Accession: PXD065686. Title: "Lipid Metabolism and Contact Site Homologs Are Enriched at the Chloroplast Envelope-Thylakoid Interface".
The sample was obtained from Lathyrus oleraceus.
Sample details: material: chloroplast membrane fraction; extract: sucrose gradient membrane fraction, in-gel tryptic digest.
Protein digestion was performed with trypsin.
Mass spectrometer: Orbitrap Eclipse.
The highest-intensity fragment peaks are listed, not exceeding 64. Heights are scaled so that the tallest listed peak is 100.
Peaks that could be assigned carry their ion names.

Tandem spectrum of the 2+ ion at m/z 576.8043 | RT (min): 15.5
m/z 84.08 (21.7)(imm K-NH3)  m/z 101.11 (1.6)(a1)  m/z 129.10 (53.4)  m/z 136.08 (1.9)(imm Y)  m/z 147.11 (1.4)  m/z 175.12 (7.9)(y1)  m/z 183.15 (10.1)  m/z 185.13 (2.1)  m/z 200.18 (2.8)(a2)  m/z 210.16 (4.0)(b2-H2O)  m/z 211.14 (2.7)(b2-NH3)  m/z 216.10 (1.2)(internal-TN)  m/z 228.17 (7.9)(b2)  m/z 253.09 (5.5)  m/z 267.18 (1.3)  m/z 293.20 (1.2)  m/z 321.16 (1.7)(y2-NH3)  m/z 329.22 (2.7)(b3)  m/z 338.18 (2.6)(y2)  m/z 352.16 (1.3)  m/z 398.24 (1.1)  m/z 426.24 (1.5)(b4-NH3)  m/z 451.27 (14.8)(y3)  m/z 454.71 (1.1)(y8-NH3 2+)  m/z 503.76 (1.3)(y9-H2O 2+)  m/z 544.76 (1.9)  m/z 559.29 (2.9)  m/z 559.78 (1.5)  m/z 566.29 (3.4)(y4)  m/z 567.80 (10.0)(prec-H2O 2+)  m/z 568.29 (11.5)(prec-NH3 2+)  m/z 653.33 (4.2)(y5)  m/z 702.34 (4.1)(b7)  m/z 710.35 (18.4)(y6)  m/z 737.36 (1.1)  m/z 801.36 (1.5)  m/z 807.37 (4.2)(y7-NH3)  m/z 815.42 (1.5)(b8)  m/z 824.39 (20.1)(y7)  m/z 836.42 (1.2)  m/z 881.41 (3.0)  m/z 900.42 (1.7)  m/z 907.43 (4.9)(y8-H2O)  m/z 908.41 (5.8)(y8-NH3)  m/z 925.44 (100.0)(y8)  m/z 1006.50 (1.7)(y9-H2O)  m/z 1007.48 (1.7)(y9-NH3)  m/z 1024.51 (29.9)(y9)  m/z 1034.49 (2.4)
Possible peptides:
- KVTNGSDLYR 0.99
Molecular formula: C49H81N15O17 | Theoretical neutral mass: 1151.5935 Da | Precursor error: +0.5 ppm | Explained intensity: 76% | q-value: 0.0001 | Protein match: Protease Do-like 1 (KIW84_011471, A0A9D5GUQ2) | Protein's organism: Pisum sativum | Observed mass: 1151.594 Da | Order not fixed by the main ion series: none